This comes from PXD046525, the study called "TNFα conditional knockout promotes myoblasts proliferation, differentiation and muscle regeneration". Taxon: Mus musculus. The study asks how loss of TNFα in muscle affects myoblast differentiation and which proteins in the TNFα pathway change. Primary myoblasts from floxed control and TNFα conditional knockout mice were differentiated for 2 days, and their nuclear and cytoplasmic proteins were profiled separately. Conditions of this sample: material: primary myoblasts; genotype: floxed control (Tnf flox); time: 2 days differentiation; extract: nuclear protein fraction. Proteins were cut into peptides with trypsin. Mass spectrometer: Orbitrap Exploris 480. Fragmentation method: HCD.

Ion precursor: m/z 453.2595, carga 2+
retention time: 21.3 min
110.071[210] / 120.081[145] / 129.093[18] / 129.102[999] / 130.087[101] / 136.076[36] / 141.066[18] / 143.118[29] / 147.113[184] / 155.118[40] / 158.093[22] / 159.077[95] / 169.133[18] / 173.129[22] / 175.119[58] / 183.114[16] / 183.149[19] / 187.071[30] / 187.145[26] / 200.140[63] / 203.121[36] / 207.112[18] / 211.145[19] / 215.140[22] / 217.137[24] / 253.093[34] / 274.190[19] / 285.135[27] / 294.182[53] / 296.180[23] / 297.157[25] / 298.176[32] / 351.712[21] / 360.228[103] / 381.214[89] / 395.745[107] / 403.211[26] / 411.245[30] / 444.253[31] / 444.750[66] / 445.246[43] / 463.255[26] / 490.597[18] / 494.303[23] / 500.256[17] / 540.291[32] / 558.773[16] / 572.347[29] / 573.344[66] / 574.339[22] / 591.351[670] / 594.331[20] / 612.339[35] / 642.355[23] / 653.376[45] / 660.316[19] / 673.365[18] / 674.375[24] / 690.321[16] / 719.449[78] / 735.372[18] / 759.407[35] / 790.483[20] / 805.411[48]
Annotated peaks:
  129.102 y1-18
  591.351 y5
  147.113 y1
  120.081 imm F
  395.745 y7^2
  360.228 y6^2
  130.087 y1-17
  159.077 a2
  381.214 y3
  719.449 y6
  444.750 parent-17^2
  573.344 y5-18
  200.140 int. AK
  294.182 y2
  445.246 int. PLSF
  759.407 b7
  612.339 b6
  298.176 int. PLS
  444.253 parent-18^2
  187.071 b2
  297.157 b3-18
  296.180 y5^2
  494.303 y4
  351.712 y6-17^2
  790.483 y7
  594.331 b6-18
  211.145 int. PL
  183.149 int. PL-28
Top hit: N[Deamidated]AKPLSFK
P(correct): 99%
Modifications: deamidation on N1
Calculated mass: 904.5018 Da
Share of listed intensity explained: 74%
Protein: Peptidyl-prolyl cis-trans isomerase FKBP3 (Fkbp3, Q62446)
Location: 158-165
Neutral mass: 904.504 Da
Stretches of unproven order: none